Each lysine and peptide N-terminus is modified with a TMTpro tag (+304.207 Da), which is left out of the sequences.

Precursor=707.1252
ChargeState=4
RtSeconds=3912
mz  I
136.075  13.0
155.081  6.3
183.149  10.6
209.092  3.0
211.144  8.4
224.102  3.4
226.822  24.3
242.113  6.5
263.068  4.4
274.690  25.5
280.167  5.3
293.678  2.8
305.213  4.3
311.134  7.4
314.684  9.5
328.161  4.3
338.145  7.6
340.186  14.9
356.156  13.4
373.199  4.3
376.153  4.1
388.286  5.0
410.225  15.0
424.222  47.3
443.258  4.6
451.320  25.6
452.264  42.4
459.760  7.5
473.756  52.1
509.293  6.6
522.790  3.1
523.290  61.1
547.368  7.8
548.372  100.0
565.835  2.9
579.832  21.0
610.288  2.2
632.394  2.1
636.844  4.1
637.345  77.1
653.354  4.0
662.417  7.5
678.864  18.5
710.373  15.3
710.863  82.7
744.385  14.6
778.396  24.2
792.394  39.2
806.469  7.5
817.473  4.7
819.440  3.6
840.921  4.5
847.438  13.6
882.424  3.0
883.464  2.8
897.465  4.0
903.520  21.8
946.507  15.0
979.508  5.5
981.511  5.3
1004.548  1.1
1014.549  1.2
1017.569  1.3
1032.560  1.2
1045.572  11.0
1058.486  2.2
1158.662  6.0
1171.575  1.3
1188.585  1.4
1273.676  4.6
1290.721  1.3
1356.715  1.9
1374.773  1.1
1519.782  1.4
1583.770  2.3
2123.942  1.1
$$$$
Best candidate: GQYGHVVIDM(+15.99)YPLEPGSNPK
Probability correct: 0.99
Molecular formula: C115[13C]14H199N27[15N]4O37S
Precursor mass error: +0.1 ppm
Intensity explained: 79%
Backbone bonds with an ion: 16 of 19
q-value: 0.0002
Ion assignments:
136.075	imm Y
155.081	int(PG)
183.149	int(PL-CO)
211.144	int(PL)
224.102	int(PGS-H2O)
242.113	int(PGS)
263.068	int(DM(+15.99))
274.690	y2++
305.213	cleaved tag
340.186	int(PLE)
356.156	int(PGSN)
376.153	int(IDM(+15.99))
424.222	b5++
443.258	y6-H2O++
451.320	y1
452.264	y6++
473.756	b6++
523.290	b7++
548.372	y2
579.832	b8++
637.345	b9++
653.354	b3
662.417	y3
710.373	b4
710.863	b10++
792.394	b11++
806.469	y5
819.440	a5
840.921	b12++
847.438	b5
897.465	b13++
903.520	y6
946.507	b6
981.511	y15-NH3++
1014.549	y7-H2O
1032.560	y7
1045.572	b7
1158.662	b8
1273.676	b9
1356.715	b10-CH4SO
1519.782	b11-CH4SO
1583.770	b11

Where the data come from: Cleaved with trypsin. Instrument for these spectra: Orbitrap Fusion Lumos.